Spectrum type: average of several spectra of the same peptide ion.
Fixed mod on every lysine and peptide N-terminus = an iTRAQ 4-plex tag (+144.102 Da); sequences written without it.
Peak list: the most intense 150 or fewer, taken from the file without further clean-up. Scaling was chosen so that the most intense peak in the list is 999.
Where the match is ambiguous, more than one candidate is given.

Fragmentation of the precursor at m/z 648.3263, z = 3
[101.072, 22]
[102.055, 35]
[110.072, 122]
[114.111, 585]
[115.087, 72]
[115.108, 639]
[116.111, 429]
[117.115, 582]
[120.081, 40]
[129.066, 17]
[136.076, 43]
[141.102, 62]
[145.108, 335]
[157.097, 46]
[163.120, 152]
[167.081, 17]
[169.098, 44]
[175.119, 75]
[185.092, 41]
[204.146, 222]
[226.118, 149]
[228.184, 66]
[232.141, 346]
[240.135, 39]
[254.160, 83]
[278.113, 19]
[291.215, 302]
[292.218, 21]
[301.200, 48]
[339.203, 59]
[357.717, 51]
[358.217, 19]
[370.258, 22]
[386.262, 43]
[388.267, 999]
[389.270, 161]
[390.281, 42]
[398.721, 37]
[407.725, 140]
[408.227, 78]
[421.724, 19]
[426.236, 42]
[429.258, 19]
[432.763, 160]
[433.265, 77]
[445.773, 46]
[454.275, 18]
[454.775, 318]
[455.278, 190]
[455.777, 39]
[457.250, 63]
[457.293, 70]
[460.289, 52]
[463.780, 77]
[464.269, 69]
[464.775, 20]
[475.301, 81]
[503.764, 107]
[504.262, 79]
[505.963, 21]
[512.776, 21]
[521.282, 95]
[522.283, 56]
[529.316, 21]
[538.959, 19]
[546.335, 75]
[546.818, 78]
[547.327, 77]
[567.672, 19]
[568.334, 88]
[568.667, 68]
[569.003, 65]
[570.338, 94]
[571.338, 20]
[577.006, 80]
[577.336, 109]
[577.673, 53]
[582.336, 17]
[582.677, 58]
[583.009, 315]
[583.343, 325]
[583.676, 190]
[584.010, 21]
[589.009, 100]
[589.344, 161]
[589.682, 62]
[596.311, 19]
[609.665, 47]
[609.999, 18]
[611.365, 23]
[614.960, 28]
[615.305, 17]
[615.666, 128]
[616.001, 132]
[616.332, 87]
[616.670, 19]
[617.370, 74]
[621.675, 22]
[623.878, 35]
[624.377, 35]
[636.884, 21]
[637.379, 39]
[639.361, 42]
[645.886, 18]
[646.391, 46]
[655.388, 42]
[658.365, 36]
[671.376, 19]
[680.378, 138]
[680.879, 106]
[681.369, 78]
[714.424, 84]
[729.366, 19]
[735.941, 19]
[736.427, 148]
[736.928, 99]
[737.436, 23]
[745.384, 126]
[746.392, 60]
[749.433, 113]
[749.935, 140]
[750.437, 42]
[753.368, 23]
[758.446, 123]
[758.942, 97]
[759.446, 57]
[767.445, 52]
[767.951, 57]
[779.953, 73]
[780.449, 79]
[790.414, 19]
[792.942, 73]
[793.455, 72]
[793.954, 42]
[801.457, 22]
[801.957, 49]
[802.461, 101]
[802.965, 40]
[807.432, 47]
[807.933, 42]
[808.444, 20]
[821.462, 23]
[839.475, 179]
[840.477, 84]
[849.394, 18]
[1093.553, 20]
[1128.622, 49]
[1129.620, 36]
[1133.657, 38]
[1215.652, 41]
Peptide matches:
  SPQLSLS(+79.97)PRPTS(+79.97)PK | 0.45
  SPQLS(+79.97)LSPRPTS(+79.97)PK | 0.25
  SPQLSLS(+79.97)PRPT(+79.97)SPK | 0.15
  SPQLS(+79.97)LSPRPT(+79.97)SPK | 0.10
Too few site-determining ions to place the modification firmly.
Protein's organism: Mus musculus
Fragment ions (top candidate): [(291.215, "y1+"), (388.267, "y2+"), (753.368, "y5+"), (503.764, "y7++"), (232.141, "b1+"), (457.250, "b3+"), (570.338, "b4+"), (370.258, "y2-H2O+"), (457.293, "y3-H3PO4+"), (655.388, "y5-H3PO4+"), (454.775, "y7-H3PO4++"), (807.432, "y13-H3PO4++"), (639.361, "b5-H2O+"), (839.475, "b7-H3PO4+"), (546.818, "b9-H3PO4++"), (729.366, "b12-H3PO4++"), (204.146, "a1+"), (301.200, "a2+"), (429.258, "a3+"), (615.666, "precursor-H3PO4+++"), (339.203, "internal PQL"), (426.236, "internal PQLS"), (101.072, "Imm-Q"), (145.108, "intact tag"), (114.111, "tag reporter"), (115.108, "tag reporter"), (116.111, "tag reporter"), (117.115, "tag reporter"), (292.218, "y1+ M+1"), (389.270, "y2+ M+1"), (390.281, "y2+ M+2"), (455.278, "y7-H3PO4++ M+1"), (455.777, "y7-H3PO4++ M+2"), (504.262, "y7++ M+1"), (547.327, "b9-H3PO4++ M+1"), (571.338, "b4+ M+1"), (616.001, "precursor-H3PO4+++ M+1"), (616.332, "precursor-H3PO4+++ M+2"), (616.670, "precursor-H3PO4+++ M+3"), (807.933, "y13-H3PO4++ M+1"), (808.444, "y13-H3PO4++ M+2"), (840.477, "b7-H3PO4+ M+1")]

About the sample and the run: The sample was obtained from Mus musculus. The fragments were produced by HCD.